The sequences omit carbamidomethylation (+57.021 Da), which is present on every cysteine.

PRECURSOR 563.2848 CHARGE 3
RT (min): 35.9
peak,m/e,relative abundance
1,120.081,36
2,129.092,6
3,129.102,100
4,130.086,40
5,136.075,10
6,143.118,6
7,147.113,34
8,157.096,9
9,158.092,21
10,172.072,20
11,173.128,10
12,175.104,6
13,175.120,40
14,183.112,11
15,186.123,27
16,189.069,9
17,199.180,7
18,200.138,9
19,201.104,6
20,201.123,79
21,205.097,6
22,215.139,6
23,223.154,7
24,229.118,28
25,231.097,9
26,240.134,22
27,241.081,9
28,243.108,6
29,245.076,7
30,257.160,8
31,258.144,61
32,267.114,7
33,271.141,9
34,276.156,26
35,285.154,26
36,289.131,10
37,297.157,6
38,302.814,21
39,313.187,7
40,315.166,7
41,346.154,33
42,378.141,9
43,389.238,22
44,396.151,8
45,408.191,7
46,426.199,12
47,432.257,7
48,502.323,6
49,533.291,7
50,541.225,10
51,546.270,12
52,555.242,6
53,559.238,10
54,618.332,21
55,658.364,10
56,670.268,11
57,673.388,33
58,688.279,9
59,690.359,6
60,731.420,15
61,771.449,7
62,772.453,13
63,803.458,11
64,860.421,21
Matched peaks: 147.113 y1 +K, 276.156 y2 +E, 389.238 y3 +I, 502.323 y4 +I, 673.388 y6 +GN, 772.453 y7 +V, 229.118 b2 +VE, 129.102 y1-18, 130.086 y1-17, 258.144 y2-18, 201.123 a2, 271.141 internal VGN, 285.154 internal GNI, 297.157 internal EGK-18, 315.166 internal EGK
Ranked matches:
1. VEEGKEDEVGNIIEK: 99%
PTMs: none | Chemical formula: C71H118N18O29 | Calculated monoisotopic mass: 1686.8312 Da | Bonds covered: 7 of 14 | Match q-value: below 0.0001

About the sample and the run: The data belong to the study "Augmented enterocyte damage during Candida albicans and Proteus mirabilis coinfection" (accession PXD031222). Species in the dataset: Candida albicans and Proteus mirabilis HI4320. The sample: strain: HI4320; medium: KBM cell culture medium; treatment: none (unconditioned medium); time: 5 h. Cleavage enzyme: trypsin. Source instrument: Q Exactive HF.